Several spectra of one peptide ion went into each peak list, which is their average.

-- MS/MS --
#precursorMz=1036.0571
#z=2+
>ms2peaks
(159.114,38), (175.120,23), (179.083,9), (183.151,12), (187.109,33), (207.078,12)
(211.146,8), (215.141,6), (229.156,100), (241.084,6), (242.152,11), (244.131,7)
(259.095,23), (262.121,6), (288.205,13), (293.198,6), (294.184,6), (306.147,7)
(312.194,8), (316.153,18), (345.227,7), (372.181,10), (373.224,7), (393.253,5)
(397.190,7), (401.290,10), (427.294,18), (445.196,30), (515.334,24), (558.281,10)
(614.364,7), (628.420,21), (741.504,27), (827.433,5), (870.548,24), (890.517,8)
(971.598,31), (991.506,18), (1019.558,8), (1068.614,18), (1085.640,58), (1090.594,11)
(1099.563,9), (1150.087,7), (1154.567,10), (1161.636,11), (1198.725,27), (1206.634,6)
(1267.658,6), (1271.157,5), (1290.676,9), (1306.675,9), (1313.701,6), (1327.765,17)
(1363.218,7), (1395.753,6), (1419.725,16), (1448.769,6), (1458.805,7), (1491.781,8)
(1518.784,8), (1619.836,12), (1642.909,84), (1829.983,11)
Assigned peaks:
175.120  y1
373.224  y3
614.364  y5
890.517  y7
1019.558  y8
1090.594  y9
1161.636  y10
1290.676  y11
1419.725  y12
1518.784  y13
1619.836  y14
1829.983  y16
242.152  b2
Call: LQPITVEEAAEYLIQTPR
Conf.: fairly high
Modifications: none
Theoretical neutral mass: 2070.0997 Da
Matched intensity: 14%

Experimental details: The biological material was derived from Escherichia coli. MS2 fragmentation method: HCD.